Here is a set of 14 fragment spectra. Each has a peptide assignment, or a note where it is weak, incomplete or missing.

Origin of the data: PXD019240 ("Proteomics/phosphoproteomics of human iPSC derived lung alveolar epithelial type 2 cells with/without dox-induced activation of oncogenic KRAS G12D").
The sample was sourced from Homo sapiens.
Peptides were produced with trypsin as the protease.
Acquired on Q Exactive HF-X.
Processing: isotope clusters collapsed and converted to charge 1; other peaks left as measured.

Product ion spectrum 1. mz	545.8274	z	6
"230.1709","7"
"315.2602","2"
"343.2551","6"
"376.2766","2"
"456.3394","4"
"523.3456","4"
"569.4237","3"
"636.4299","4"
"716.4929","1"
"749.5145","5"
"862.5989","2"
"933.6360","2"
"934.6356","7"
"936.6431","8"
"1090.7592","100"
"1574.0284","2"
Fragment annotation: y1 +K(tmt) at 376.28 | y8 at 1574.03 | y2-NH3 at 716.49 | cleaved tag at 230.17
Top hit: (tmt)-YVASYLLAALGGNSSPSAK(tmt)DIK(tmt)K(tmt)
Probability: 0.60
Other contenders: (tmt)-QK(tmt)VLELFESFRADADTVLLFLK(tmt), 0.05
Different peptides fit this precursor.
Neutral mass: 3268.921 Da

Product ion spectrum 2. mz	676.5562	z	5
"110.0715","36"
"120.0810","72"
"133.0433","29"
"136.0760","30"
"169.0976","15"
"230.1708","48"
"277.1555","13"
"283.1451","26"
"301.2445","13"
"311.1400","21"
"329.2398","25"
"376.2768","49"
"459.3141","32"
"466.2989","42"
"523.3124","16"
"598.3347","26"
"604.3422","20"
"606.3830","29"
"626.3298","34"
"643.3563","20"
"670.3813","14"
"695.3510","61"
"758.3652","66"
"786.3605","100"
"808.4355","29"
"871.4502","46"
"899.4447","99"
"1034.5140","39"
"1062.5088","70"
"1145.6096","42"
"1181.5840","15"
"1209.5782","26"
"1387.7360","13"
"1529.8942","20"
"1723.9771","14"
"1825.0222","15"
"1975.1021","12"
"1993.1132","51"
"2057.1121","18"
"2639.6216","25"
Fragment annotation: y1 +K(tmt) at 376.28 | y2 +M(ox) at 523.31 | y3 +F at 670.38 | y16 at 2057.11 | b1 +(tmt)-V at 329.24 | b2 +H at 466.30 | b3 +C(cam) at 626.33 | b4 +C(cam) at 786.36 | b5 +L at 899.44 | b6 +Y at 1062.51 | b7 +F at 1209.58 | y2-CH4SO at 459.31 | y3-CH4SO at 606.38 | y11-CH4SO at 1529.89 | y13-CH4SO at 1723.98 | y14-CH4SO at 1825.02 | y16-CH4SO at 1993.11 | a1 at 301.24 | a3 at 598.33 | a4 at 758.37 | a5 at 871.45 | a6 at 1034.51 | a7 at 1181.58 | int(PA) at 169.10 | int(LY) at 277.16 | int(YF-CO) at 283.15 | int(YF) at 311.14 | imm. H at 110.07 | imm. F at 120.08 | imm. C(cam) at 133.04 | imm. Y at 136.08 | cleaved tag at 230.17
Top hit: (tmt)-VHC(cam)C(cam)LYFIPATGHSLRPLDIEFM(ox)K(tmt)
Probability: 0.90
Formula: C148[13C]8H242N36[15N]2O39S3 | Error: -1.4 ppm | Neutral mass: 3377.745 Da

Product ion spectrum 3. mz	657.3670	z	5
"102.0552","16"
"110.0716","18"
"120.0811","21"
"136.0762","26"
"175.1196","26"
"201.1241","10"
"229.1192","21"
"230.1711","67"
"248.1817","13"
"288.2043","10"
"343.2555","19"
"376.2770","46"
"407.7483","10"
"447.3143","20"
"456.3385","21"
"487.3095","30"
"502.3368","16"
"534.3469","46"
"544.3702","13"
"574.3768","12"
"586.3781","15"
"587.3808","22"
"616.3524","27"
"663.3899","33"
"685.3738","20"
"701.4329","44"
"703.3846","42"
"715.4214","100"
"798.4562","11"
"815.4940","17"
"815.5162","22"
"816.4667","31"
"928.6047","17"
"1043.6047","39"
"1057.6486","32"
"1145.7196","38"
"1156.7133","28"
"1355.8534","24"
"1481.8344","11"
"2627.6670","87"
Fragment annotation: y1 +K(tmt) at 376.28 | y2 +A at 447.31 | y3 +S at 534.35 | y4 +E at 663.39 | b4 at 616.35 | b5 +S at 703.38 | b6 +L at 816.47 | b5-H2O at 685.37 | b6-H2O at 798.46 | int(SVK(tmt)) at 544.37 | imm. E at 102.06 | imm. Y at 136.08 | cleaved tag at 230.17
Top hit: (tmt)-TAVDSLVAYSVK(tmt)IETNENNLESAK(tmt)
Probability: 0.90
Formula: C135[13C]12H243N32[15N]3O48 | Error: +0.7 ppm | Neutral mass: 3281.799 Da

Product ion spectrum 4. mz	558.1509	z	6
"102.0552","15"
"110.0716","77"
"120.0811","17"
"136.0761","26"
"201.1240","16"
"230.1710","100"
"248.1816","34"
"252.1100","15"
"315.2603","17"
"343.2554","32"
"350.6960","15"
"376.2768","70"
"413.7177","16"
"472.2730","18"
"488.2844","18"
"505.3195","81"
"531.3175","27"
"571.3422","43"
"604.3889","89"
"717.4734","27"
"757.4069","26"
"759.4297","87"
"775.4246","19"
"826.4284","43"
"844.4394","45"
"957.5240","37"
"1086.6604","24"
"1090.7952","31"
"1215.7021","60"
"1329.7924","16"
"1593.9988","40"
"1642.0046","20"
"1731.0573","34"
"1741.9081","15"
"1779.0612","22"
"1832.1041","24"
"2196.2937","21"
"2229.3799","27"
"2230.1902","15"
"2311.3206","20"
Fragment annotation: y1 +K(tmt) at 376.28 | y3 +K(tmt)K(tmt) at 1090.80 | b1 +(tmt)-I at 343.26 | b3 +MG at 531.32 | b5 +LD at 759.43 | b13^2 at 775.42 | y8-CH4SO at 1594.00 | y9-CH4SO at 1731.06 | y10-CH4SO at 1832.10 | y14-CH4SO at 2196.29 | y15-CH4SO at 2311.32 | a1 at 315.26 | int(GGH) at 252.11 | imm. H at 110.07 | imm. F at 120.08 | cleaved tag at 230.17
Top hit: (tmt)-IMGLDLPDGGHLTHGFM(ox)TDK(tmt)K(tmt)K(tmt)
Probability: 0.60
Other contenders: (tmt)-IM(ox)GLDLPDGGHLTHGFMTDK(tmt)K(tmt)K(tmt), 0.20; (tmt)-IMGLDLPDGGH(ox)LTHGFMTDK(tmt)K(tmt)K(tmt), 0.05
The doubt is over which residue is modified.
Neutral mass: 3342.862 Da

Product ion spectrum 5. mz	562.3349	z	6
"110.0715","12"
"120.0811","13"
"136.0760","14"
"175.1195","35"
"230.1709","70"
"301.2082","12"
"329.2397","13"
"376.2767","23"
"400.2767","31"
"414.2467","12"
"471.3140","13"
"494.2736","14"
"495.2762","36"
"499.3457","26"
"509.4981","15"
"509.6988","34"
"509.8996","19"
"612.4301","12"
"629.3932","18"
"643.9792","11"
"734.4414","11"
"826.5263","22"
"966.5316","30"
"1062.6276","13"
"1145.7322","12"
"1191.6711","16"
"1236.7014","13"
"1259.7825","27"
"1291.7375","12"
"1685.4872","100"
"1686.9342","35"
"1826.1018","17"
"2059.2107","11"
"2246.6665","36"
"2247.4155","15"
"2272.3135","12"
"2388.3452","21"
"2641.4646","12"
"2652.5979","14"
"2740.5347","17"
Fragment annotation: y1 +R at 175.12 | y4 +PAA at 414.25 | y8 at 1062.63 | y9 +E at 1191.67 | y16 at 2059.21 | b1 +(tmt)-A at 301.21 | b2 +V at 400.28 | b3 +V at 499.35 | b4 +I at 612.43 | b6 +VD at 826.53 | y21-NH3 at 2641.46 | y22-NH3 at 2740.53 | imm. F at 120.08 | cleaved tag at 230.17
Top hit: (tmt)-AVVIVDDRGRPSGK(tmt)GIVEFSGK(tmt)PAAR
Probability: 0.90
Formula: C141[13C]12H257N40[15N]3O41 | Error: -0.1 ppm | Neutral mass: 3367.966 Da

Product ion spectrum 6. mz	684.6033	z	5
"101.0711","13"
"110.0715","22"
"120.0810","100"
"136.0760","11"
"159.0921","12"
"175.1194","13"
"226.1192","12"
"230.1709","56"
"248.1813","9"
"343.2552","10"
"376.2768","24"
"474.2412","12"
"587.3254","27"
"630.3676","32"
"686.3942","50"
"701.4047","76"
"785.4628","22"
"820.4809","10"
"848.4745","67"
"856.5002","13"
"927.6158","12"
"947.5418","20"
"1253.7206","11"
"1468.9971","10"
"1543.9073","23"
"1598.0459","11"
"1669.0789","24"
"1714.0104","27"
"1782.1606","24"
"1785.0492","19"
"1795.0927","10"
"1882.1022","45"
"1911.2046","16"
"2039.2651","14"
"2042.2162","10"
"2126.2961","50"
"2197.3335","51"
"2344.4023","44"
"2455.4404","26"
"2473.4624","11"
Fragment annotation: y1 +K(tmt) at 376.28 | y4 +GK(tmt)H at 927.62 | y7 +K(tmt)AL at 1469.00 | y8 +E at 1598.05 | y9 +A at 1669.08 | y10 +L at 1782.16 | y11 +E at 1911.20 | y12 +Q at 2039.27 | y13 +S at 2126.30 | y14 +A at 2197.33 | y15 +F at 2344.40 | b1 +(tmt)-I at 343.26 | b4 +TGE at 630.37 | b5 +A at 701.40 | b6 +F at 848.47 | b7 +V at 947.54 | y16-NH3 at 2455.44 | a6 at 820.48 | imm. Q at 101.07 | imm. H at 110.07 | imm. F at 120.08 | cleaved tag at 230.17
Top hit: (tmt)-ITGEAFVQFASQELAEK(tmt)ALGK(tmt)HK(tmt)
Probability: 0.99
Formula: C145[13C]16H260N34[15N]4O42 | Error: +0.2 ppm | Neutral mass: 3417.980 Da

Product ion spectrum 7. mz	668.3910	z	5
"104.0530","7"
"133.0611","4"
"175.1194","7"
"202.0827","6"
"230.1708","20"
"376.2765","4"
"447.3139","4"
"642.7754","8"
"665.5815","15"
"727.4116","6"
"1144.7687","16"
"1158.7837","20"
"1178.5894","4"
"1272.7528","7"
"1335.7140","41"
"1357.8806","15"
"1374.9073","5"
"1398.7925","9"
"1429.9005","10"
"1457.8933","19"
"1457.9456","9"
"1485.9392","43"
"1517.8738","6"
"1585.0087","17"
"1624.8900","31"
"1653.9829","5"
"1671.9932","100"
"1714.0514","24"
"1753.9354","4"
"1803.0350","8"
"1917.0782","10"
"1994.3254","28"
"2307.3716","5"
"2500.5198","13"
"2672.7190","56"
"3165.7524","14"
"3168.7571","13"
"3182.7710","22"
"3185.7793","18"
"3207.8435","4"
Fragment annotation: y1 +R at 175.12 | y7 at 727.41 | y11 at 1398.79 | y13 +PE at 1624.89 | y14 +E at 1753.94 | b4 at 1158.78 | b6 +AQ at 1357.88 | b7 +Q at 1485.94 | b8 +V at 1585.01 | b9 +E at 1714.05 | a7 at 1457.95 | cleaved tag at 230.17
Top hit: (tmt)-K(tmt)VK(tmt)DAQQVEPEGQEK(tmt)PSPATVR
Probability: 0.90
Formula: C135[13C]16H253N35[15N]4O44 | Error: +0.3 ppm | Neutral mass: 3336.919 Da

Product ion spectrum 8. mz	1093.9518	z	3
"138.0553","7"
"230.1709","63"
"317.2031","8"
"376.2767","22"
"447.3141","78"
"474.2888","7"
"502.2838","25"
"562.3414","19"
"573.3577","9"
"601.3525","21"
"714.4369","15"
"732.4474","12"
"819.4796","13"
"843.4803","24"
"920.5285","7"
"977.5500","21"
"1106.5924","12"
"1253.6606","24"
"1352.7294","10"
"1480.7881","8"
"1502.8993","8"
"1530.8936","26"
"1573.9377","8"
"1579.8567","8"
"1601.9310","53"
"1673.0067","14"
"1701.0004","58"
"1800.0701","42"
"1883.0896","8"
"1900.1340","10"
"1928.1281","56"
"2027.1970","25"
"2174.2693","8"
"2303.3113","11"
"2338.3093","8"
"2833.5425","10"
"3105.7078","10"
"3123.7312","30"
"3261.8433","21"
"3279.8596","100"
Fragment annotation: y1 +K(tmt) at 376.28 | y2 +A at 447.31 | y3 +D at 562.34 | y5 +GI at 732.45 | y6 +S at 819.48 | y7 +T at 920.53 | y8 +G at 977.55 | y9 +E at 1106.59 | y10 +F at 1253.66 | y11 +V at 1352.73 | y12 +Q at 1480.79 | y13 +V at 1579.86 | y19 at 2338.31 | b1 +(tmt)-S at 317.20 | b3 +GQ at 502.28 | b4 +V at 601.35 | b5 +L at 714.44 | b6 +E at 843.48 | b11 at 1530.89 | b12 +A at 1601.93 | b13 +V at 1701.00 | b14 +V at 1800.07 | b15 +Q at 1928.13 | b16 +V at 2027.20 | b17 +F at 2174.27 | b18 +E at 2303.31 | b24 at 2833.54 | a3 at 474.29 | a4 at 573.36 | a11 at 1502.90 | a12 at 1573.94 | a13 at 1673.01 | a15 at 1900.13 | precursor at 3279.86 | cleaved tag at 230.17
Top hit: (tmt)-SGQVLEVSGSK(tmt)AVVQVFEGTSGIDAK(tmt)
Probability: 0.99
Formula: C136[13C]12H246N33[15N]3O46 | Error: +0.2 ppm | Neutral mass: 3278.834 Da

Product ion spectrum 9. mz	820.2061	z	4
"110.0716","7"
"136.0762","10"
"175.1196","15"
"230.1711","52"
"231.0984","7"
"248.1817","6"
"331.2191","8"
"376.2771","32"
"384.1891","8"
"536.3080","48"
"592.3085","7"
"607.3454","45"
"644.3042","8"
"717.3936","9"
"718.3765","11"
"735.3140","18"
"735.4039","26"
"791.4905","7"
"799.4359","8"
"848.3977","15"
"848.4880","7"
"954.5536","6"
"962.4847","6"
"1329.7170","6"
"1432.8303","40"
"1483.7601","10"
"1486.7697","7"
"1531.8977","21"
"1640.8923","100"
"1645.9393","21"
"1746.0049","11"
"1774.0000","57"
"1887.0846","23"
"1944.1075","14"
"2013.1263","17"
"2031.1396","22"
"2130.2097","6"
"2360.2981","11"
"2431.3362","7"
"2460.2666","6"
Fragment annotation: y1 +K(tmt) at 376.28 | y2 +C(cam) at 536.31 | y3 +A at 607.35 | y4 +Q at 735.40 | y5 +I at 848.49 | b4 at 735.31 | b5 +L at 848.40 | y4-H2O at 717.39 | y4-NH3 at 718.38 | b14-NH3 at 2013.13 | cleaved tag at 230.17
Top hit: (tmt)-AC(cam)NC(cam)LLLK(tmt)VNQIGSVTEAIQAC(cam)K(tmt)
Probability: 0.90
Formula: C132[13C]12H248N35[15N]3O41S3 | Error: -0.4 ppm | Neutral mass: 3276.795 Da

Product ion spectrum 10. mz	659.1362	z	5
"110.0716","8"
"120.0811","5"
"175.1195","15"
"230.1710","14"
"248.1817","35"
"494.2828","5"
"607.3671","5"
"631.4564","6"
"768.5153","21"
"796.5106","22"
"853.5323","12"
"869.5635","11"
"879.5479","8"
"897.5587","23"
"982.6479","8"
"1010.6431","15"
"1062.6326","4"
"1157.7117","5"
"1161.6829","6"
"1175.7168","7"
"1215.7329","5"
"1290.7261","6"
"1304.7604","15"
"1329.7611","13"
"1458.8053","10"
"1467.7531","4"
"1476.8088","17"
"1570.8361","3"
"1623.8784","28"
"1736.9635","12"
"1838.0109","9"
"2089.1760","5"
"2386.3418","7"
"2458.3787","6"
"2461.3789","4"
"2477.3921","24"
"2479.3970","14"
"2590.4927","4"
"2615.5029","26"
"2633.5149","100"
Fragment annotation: y1 +R at 175.12 | y8 at 1161.68 | y9 +E at 1290.73 | b2 +(tmt)-TY at 494.28 | b3 +L at 607.37 | cleaved tag at 230.17
Top hit: (tmt)-TYLLDGSC(cam)M(ox)VEESGTLESQLEATK(tmt)R
Probability: 0.60
Neutral mass: 3290.645 Da

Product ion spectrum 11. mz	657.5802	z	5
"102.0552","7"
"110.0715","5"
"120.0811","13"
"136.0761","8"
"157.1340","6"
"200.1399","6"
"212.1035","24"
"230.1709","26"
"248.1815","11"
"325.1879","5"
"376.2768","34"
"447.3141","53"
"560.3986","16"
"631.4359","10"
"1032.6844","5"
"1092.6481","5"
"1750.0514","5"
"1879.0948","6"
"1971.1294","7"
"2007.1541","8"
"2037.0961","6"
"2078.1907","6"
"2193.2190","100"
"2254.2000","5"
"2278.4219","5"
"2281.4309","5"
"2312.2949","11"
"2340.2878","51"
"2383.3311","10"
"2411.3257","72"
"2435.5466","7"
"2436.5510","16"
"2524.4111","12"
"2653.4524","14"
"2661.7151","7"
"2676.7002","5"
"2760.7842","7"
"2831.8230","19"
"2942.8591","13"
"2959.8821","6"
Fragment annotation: y1 +K(tmt) at 376.28 | y2 +A at 447.31 | y3 +L at 560.40 | y4 +A at 631.44 | b5 at 1092.65 | b9 at 1750.05 | b10 +E at 1879.09 | b11 +Q at 2007.15 | b12 +A at 2078.19 | b13 +D at 2193.22 | b14 +F at 2340.29 | b15 +A at 2411.33 | b16 +I at 2524.41 | b17 +E at 2653.45 | a14 at 2312.29 | a15 at 2383.33 | imm. E at 102.06 | imm. F at 120.08 | imm. Y at 136.08 | cleaved tag at 230.17
Top hit: (tmt)-DYVQK(tmt)AQTK(tmt)EQADFAIEALAK(tmt)
Probability: 0.95
Formula: C137[13C]16H247N31[15N]4O43 | Error: +0.3 ppm | Neutral mass: 3282.865 Da

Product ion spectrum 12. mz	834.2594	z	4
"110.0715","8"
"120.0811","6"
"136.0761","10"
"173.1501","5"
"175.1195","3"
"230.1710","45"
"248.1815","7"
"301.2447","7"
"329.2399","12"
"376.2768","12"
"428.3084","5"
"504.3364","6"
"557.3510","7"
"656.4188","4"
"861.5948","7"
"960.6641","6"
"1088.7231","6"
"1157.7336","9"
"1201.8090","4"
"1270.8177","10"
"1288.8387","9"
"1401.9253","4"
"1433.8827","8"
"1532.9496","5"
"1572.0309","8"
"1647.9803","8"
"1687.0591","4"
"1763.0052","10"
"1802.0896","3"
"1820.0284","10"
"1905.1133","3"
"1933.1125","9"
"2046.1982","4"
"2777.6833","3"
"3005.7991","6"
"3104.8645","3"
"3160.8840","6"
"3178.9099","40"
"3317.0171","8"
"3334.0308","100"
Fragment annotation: y1 +K(tmt) at 376.28 | y2 +Q at 504.34 | y3 +K(tmt) at 861.59 | y4 +V at 960.66 | y5 +Q at 1088.72 | y6 +L at 1201.81 | y7 +S at 1288.84 | y8 +I at 1401.93 | y10 +GL at 1572.03 | y11 +D at 1687.06 | y12 +D at 1802.09 | y19 at 2777.68 | y21 +VE at 3005.80 | b1 +(tmt)-V at 329.24 | b2 +V at 428.31 | b3 +E at 557.35 | b4 +V at 656.42 | b7 +GSK(tmt) at 1157.73 | b8 +I at 1270.82 | b9 +Y at 1433.88 | b10 +V at 1532.95 | b11 +D at 1647.98 | b12 +D at 1763.01 | b13 +G at 1820.03 | b14 +L at 1933.11 | b15 +I at 2046.20 | a1 at 301.24 | a14 at 1905.11 | precursor at 3334.03 | imm. Y at 136.08 | cleaved tag at 230.17
Top hit: (tmt)-VVEVGSK(tmt)IYVDDGLISLQVK(tmt)QK(tmt)
Probability: 0.99
Formula: C141[13C]16H265N31[15N]4O42 | Error: -0.3 ppm | Neutral mass: 3333.008 Da

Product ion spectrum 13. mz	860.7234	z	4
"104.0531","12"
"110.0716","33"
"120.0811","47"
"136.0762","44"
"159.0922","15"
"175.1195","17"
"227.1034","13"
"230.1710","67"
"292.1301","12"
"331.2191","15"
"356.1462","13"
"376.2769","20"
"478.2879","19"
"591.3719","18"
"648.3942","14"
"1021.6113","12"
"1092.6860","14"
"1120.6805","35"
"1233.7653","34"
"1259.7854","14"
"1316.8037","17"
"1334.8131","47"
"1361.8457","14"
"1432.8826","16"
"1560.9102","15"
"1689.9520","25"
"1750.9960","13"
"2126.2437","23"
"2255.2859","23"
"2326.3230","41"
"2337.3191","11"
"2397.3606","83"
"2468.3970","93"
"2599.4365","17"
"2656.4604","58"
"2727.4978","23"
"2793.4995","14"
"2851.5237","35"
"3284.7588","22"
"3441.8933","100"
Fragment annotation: y1 +R at 175.12 | b1 +(tmt)-T at 331.22 | b2 +F at 478.29 | b3 +I at 591.37 | b4 +G at 648.39 | imm. M at 104.05 | imm. F at 120.08 | imm. Y at 136.08 | cleaved tag at 230.17
Top hit: (tmt)-TFIGPGGNMPGYLRPETAQGIFLNFK(tmt)R
Probability: 0.60
Neutral mass: 3438.864 Da

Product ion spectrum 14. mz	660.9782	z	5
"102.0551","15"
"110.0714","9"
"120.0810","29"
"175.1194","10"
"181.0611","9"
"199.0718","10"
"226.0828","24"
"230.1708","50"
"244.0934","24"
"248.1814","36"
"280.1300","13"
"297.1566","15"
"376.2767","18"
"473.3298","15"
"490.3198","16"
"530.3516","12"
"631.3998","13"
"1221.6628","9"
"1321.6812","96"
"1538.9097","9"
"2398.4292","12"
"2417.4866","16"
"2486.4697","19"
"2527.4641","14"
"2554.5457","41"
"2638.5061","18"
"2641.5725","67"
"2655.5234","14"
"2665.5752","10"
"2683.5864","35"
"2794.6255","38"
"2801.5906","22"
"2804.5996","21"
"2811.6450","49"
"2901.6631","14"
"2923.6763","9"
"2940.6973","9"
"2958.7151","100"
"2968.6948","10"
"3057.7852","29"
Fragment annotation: y1 +K(tmt) at 376.28 | y2 +P at 473.33 | y3 +G at 530.35 | y4 +T at 631.40 | imm. E at 102.06 | imm. H at 110.07 | imm. F at 120.08 | cleaved tag at 230.17
Top hit: (tmt)-ENVFQEHQTLK(tmt)EK(tmt)ELETGPK(tmt)
Probability: 0.60
Neutral mass: 3299.855 Da